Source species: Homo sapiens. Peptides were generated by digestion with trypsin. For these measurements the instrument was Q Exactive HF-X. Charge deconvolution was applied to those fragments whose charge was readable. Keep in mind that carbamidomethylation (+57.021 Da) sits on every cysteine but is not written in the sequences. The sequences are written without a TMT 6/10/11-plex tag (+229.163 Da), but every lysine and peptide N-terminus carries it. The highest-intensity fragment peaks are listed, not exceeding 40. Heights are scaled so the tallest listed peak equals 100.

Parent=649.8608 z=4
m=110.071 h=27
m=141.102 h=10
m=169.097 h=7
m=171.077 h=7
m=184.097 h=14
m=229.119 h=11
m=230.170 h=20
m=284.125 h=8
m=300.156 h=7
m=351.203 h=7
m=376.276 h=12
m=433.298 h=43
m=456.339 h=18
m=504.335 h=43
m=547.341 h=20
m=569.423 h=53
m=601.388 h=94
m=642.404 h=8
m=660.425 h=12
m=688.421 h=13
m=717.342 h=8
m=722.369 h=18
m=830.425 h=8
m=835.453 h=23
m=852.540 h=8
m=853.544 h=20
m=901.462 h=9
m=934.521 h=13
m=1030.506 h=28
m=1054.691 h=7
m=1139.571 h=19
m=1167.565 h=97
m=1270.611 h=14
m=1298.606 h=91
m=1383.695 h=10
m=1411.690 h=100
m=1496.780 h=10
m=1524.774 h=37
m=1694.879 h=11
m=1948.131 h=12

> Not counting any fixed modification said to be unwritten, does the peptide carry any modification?
The answer is no.

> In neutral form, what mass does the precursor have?
2595.414 Da, obtained as 4 × (m/z − 1.00728).

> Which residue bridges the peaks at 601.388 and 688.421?
The peaks are 87.033 apart, matching serine (S) with residue mass 87.032.

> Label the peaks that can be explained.
immonium H = 110.071, internal PA-CO = 141.102, internal PA = 169.097, cleaved tag = 230.170, y1 = 376.276, y2 = 433.298, y3 = 504.335, y4 = 601.388, y5 = 688.421, b4 = 717.342, b5 = 830.425, b6 = 901.462, b7 = 1030.506, a8 = 1139.571, b8 = 1167.565, a9 = 1270.611, b9 = 1298.606, a10 = 1383.695, b10 = 1411.690, a11 = 1496.780, b11 = 1524.774, b13 = 1694.879

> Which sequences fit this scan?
{"DEGWLAEHMLILGITSPAGK": "very high, 99%"}

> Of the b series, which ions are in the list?
b4, b5, b6, b7, b8, b9, b10, b11 and b13.

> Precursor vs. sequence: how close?
From the calculated m/z, 649.8607, an error of +0.2 ppm follows.

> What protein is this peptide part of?
Phosphoenolpyruvate carboxykinase [GTP], mitochondrial (PCK2, Q16822), residues 275 to 294.